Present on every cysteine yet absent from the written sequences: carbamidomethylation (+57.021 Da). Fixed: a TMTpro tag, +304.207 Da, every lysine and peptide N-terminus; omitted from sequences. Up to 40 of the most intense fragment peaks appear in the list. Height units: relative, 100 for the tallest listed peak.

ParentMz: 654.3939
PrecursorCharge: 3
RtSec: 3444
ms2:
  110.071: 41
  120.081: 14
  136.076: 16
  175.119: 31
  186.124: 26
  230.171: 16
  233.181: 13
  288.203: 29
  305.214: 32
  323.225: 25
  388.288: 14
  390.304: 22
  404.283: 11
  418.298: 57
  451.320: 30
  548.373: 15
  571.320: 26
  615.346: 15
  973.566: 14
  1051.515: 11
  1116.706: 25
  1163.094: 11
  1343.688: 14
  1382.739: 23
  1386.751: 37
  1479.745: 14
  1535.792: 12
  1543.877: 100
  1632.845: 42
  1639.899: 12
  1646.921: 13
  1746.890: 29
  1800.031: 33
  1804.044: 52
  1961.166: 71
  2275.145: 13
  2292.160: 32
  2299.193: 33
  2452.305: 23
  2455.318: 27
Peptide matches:
1) IPTNDLKPGELR: 0.85
Mods: only the fixed ones
Formula: C75[13C]14H151N19[15N]4O25
Calculated mass: 1960.1603 Da
Precursor error: -0.2 ppm
Share of listed intensity explained: 38%
Bonds covered: 5 of 11
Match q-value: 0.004
Peptide ends: one end was not made by the enzyme
Residues whose order the peaks leave open: P2-D5, L6-K7, P8-E10
Peaks accounted for: 175.119 is y1; 288.203 is y2; 305.214 is intact tag; 390.304 is a1; 418.298 is b1; 571.320 is y5; 973.566 is int. PTNDLK; 1116.706 is y7; 1543.877 is y11; 1961.166 is precursor

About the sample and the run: Sample source (organism): Rattus norvegicus. The sample: material: hippocampus; time: aged (70 weeks old at start); tmt mix: ethanol gavage and water gavage rats; fraction: 8. Proteins were cut into peptides with trypsin. MS/MS acquired on Q Exactive HF.